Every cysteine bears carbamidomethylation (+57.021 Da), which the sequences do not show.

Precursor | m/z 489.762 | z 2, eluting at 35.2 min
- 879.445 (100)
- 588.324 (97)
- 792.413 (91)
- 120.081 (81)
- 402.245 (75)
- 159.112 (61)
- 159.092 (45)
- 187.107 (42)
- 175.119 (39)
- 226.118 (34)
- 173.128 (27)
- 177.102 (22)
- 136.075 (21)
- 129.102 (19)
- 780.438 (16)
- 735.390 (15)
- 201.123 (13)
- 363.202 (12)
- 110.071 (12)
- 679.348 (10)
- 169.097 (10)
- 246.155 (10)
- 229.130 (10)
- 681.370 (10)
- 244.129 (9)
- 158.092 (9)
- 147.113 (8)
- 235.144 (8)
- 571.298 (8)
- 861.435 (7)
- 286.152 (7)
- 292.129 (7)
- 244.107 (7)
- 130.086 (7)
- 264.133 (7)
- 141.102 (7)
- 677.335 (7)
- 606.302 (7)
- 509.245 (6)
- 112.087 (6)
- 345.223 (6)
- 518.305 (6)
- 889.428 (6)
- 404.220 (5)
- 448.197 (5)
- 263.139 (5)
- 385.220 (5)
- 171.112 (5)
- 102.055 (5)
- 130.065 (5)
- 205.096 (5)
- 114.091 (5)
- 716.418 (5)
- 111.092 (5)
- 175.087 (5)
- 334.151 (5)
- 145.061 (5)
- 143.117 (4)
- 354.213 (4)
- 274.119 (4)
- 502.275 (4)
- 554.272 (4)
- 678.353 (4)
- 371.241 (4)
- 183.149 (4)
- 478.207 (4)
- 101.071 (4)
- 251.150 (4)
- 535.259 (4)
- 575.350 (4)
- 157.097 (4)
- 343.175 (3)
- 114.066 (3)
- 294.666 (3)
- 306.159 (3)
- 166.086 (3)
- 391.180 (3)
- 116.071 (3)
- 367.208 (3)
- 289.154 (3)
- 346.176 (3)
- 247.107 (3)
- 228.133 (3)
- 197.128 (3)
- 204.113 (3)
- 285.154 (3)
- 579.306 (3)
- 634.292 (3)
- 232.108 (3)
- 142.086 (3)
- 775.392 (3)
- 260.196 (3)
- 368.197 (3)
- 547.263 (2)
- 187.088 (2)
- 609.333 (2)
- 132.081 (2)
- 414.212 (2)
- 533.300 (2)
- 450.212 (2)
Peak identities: [(175.119, "y1 +R"), (246.155, "y2 +A"), (345.223, "y3 +V"), (402.245, "y4 +G"), (588.324, "y5 +W"), (294.666, "y5++"), (735.390, "y6 +F"), (368.197, "y6++"), (792.413, "y7 +G"), (879.445, "y8 +S"), (187.107, "b2 +VS"), (244.129, "b3 +G"), (634.292, "b6 +FWG"), (158.092, "y1-NH3"), (229.130, "y2-NH3"), (385.220, "y4-NH3"), (571.298, "y5-NH3"), (286.152, "y5-NH3++"), (775.392, "y7-NH3"), (861.435, "y8-H2O"), (169.097, "b2-H2O"), (226.118, "b3-H2O"), (159.112, "a2"), (129.102, "internal GV-CO"), (143.117, "internal VA-CO"), (145.061, "internal SG"), (157.097, "internal GV"), (171.112, "internal VA"), (177.102, "internal GF-CO"), (205.096, "internal GF"), (228.133, "internal GVA"), (244.107, "internal WG"), (274.119, "internal SGF-H2O"), (292.129, "internal SGF"), (343.175, "internal WGV"), (414.212, "internal WGVA"), (448.197, "internal GFWG"), (478.207, "internal SGFW"), (112.087, "imm. R-NH3"), (120.081, "imm. F"), (159.092, "imm. W")]
Likeliest peptide: VSGFWGVAR, probability 99%
Mods: none
Formula: C46H67N13O11
Share of listed intensity explained: 73%
Cleavages seen: 8 of 8
From protein: 7-dehydrocholesterol reductase (DHCR7, Q9UBM7)
Taxon: Homo sapiens
Measured neutral mass: 977.509 Da
Likely co-fragmented peptide: HGGSLGLGLAAMGTAR (3+), giving b6 509.245, y6 606.302, y7 677.335, b8 679.348

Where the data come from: Sample species: Homo sapiens. How were the ions fragmented? By HCD.